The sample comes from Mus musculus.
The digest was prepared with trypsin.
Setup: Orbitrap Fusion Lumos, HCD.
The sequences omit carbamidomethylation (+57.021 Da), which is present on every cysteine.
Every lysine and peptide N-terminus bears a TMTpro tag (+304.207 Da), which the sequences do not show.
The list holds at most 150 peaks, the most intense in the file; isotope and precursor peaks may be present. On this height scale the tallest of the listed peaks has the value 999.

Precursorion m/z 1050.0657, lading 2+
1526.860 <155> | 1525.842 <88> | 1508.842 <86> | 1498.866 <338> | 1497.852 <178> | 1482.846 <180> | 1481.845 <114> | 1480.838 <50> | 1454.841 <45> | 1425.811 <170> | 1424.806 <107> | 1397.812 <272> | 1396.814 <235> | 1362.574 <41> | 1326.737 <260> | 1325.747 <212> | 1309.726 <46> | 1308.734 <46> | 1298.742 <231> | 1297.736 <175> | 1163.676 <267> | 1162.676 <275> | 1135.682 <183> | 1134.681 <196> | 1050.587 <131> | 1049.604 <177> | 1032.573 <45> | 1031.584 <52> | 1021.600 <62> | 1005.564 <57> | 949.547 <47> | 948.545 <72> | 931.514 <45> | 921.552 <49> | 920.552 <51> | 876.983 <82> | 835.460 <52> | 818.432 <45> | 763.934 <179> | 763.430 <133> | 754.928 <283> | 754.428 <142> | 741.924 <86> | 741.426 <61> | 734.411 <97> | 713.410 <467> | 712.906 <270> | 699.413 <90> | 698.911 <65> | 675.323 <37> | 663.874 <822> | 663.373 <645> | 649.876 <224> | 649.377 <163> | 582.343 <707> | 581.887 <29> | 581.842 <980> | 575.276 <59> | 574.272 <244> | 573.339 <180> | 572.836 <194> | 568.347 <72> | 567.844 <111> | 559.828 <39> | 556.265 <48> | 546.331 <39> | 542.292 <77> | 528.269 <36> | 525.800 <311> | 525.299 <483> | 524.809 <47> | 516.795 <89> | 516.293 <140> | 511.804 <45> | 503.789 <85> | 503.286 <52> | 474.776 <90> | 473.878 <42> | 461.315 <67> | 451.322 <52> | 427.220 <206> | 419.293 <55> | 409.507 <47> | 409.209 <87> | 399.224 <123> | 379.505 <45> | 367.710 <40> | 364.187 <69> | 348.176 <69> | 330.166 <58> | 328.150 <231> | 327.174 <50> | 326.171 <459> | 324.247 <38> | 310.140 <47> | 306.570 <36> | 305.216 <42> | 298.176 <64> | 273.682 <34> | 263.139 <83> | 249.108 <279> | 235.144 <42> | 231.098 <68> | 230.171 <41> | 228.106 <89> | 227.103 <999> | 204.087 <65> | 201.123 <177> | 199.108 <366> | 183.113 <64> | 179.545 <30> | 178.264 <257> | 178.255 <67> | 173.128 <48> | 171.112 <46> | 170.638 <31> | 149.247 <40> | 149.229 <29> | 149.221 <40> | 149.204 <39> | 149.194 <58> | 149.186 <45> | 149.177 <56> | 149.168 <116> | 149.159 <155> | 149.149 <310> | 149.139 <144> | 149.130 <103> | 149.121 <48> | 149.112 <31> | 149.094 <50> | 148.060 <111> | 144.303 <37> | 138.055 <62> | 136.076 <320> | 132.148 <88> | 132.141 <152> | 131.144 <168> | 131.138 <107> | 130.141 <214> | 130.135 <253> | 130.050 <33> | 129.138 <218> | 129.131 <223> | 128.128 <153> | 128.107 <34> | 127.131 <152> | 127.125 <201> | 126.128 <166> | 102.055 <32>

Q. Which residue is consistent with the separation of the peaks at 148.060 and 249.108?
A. With a residue mass of 101.048, threonine (T) matches the gap of 101.048.

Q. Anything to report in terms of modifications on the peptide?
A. No, none.

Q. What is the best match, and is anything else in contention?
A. RGSETLTLYVTPEVTE [secure]

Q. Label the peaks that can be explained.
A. 102.055 [immonium E], 126.128 [reporter], 127.125 [reporter], 127.131 [reporter], 128.128 [reporter], 129.131 [reporter], 129.138 [reporter], 130.050 [y(1)-18], 130.135 [reporter], 130.141 [reporter], 131.138 [reporter], 131.144 [reporter], 132.141 [reporter], 132.148 [reporter], 136.076 [immonium Y], 148.060 [y(1)], 231.098 [y(2)-18], 249.108 [y(2)], 298.176 [internal VTP], 305.216 [tag ion], 310.140 [internal TPE-18], 326.171 [internal PEV], 327.174 [internal PEV M+1], 328.150 [internal TPE], 330.166 [y(3)-18], 348.176 [y(3)], 364.187 [internal YVT], 427.220 [internal VTPE], 461.315 [b(1)], 556.265 [y(5)-18], 572.836 [b(8)-18^2+], 573.339 [b(8)-18^2+ M+1], 574.272 [y(5)], 575.276 [y(5) M+1], 581.842 [b(8)^2+], 582.343 [b(8)^2+ M+1], 663.373 [b(9)^2+], 663.874 [b(9)^2+ M+1], 675.323 [y(6)], 712.906 [b(10)^2+], 713.410 [b(10)^2+ M+1], 734.411 [b(4)], 754.428 [b(11)-18^2+], 763.430 [b(11)^2+], 763.934 [b(11)^2+ M+1], 818.432 [b(5)-17], 835.460 [b(5)], 920.552 [a(6)], 921.552 [a(6) M+1], 931.514 [b(6)-17], 948.545 [b(6)], 949.547 [b(6) M+1], 1031.584 [b(7)-18], 1032.573 [b(7)-17], 1134.681 [a(8)], 1135.682 [a(8) M+1], 1162.676 [b(8)], 1163.676 [b(8) M+1], 1297.736 [a(9)], 1298.742 [a(9) M+1], 1325.747 [b(9)], 1396.814 [a(10)], 1397.812 [a(10) M+1], 1424.806 [b(10)], 1425.811 [b(10) M+1], 1497.852 [a(11)], 1525.842 [b(11)]

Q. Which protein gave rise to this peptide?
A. Serine protease HTRA2, mitochondrial (Htra2, Q9JIY5), residues 443 to 458.

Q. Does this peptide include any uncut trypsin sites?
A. 1, after R1.

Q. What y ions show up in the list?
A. y1, y2, y3, y5 and y6.